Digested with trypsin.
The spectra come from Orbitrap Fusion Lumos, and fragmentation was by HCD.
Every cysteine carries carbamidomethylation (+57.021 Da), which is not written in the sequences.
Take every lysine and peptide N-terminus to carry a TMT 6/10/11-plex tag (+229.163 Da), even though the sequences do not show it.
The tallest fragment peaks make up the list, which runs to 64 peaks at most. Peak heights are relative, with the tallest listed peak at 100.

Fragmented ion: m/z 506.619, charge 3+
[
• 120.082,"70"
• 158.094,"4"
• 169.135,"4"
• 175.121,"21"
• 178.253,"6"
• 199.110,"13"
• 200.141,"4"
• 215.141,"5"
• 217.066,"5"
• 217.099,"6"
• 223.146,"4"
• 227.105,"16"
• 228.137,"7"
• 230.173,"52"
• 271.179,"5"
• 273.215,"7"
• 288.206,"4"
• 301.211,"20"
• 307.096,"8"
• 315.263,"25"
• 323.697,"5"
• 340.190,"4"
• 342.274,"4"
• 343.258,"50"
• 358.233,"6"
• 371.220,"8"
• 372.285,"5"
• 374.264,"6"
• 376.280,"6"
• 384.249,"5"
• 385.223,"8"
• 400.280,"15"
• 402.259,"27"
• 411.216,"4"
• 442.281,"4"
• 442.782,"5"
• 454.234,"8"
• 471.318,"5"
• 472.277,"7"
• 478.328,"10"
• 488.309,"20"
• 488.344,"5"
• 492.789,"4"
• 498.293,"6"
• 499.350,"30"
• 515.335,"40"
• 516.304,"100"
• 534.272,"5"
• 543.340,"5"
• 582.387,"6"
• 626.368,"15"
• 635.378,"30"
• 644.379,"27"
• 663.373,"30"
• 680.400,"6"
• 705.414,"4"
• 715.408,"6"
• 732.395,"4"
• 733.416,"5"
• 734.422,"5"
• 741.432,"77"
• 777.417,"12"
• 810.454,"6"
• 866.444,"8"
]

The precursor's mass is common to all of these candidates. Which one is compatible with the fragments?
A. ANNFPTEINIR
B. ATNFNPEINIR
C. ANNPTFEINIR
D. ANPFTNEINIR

Answer B: ATNFNPEINIR.

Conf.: 99%
Explained peaks:
516.304 → b3
741.432 → y6
120.082 → Imm-F
230.173 → tag ion
515.335 → y4
635.378 → a4
663.373 → b4
644.379 → y5
402.259 → b2
175.121 → y1
301.211 → b1
488.309 → a3
227.105 → internal PE
626.368 → y5-H2O
199.110 → internal PE-CO
777.417 → b5
371.220 → y6 2+
385.223 → y3-NH3
454.234 → internal NPEI
228.137 → internal IN
273.215 → a1
374.264 → a2
498.293 → b3-H2O
384.249 → b2-H2O
271.179 → y2-NH3
340.190 → internal PEI
200.141 → internal IN-CO
158.094 → y1-NH3
288.206 → y2